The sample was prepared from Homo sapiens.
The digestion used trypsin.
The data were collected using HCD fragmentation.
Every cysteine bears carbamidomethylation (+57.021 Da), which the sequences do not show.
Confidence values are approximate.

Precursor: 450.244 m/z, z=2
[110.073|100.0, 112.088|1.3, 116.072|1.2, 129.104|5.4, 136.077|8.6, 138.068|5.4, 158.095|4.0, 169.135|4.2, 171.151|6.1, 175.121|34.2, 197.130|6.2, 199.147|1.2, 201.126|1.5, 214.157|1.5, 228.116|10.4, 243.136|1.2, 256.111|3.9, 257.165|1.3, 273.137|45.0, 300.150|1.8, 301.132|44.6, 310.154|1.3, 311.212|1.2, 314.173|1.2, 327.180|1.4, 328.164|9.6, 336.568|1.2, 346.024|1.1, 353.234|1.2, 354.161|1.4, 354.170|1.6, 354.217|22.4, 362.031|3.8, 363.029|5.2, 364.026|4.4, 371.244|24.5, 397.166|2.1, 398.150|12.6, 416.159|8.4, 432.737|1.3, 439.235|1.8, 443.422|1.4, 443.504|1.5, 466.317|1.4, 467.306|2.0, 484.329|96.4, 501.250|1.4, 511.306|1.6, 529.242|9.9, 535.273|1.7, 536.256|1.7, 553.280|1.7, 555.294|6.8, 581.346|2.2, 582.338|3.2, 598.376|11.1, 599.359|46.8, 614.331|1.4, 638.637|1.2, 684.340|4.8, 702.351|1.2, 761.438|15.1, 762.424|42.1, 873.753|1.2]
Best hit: HYN[Deamidated]IPVR 0.99
Modified residues: deamidation on N3 | Molecular formula: C41H62N12O11 | Monoisotopic mass: 898.4661 Da | Intensity explained: 80% | Backbone bonds with an ion: 5 of 6 | From protein: Ubiquitin thioesterase otulin (OTULIN, Q96BN8) | Location: 339-345 | Order not shown by the fragments: P5-V6
Assignments: y1 at 175.121 | y3 at 371.244 | y4 at 484.329 | y5 at 599.359 | y6 at 762.424 | b2 at 301.132 | b3 at 416.159 | b4 at 529.242 | y1-17 at 158.095 | y2-17 at 257.165 | y3-18 at 353.234 | y3-17 at 354.217 | y4-18 at 466.317 | y4-17 at 467.306 | y5-17 at 582.338 | b3-18 at 398.150 | a2 at 273.137 | a4 at 501.250 | int PV-28 at 169.135 | int PV at 197.130 | imm. H at 110.073 | imm. R-17 at 112.088 | imm. Y at 136.077